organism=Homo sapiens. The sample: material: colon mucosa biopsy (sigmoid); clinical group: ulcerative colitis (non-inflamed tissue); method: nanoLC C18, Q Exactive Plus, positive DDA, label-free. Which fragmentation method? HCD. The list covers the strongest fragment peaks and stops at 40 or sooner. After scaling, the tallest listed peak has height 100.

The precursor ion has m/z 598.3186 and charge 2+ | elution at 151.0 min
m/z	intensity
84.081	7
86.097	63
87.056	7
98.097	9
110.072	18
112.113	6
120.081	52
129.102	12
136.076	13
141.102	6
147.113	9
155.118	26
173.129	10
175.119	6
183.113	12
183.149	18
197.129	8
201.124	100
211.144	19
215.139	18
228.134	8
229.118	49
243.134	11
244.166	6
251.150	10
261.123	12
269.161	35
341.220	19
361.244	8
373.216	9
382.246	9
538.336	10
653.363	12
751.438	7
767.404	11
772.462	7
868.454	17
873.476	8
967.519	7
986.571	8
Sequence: DIVTNN(+0.98)GVIHL
Estimated confidence: high, 98%
PTMs: deamidation on N6
Chemical formula: C52H86N14O18
Error: -1.5 ppm
Protein: Periostin (POSTN, Q15063)
Protein positions: 350-360
Observed mass: 1194.623 Da
Residues whose order the peaks leave open: D1-I2, G7-V8, H10-L11
Annotation: 201.124 is a2; 86.097 is imm. L/I; 229.118 is b2; 269.161 is y2; 110.072 is imm. H; 868.454 is y8; 653.363 is y6; 767.404 is y7; 251.150 is y2-18; 538.336 is y5; 382.246 is y3; 967.519 is y9; 87.056 is imm. N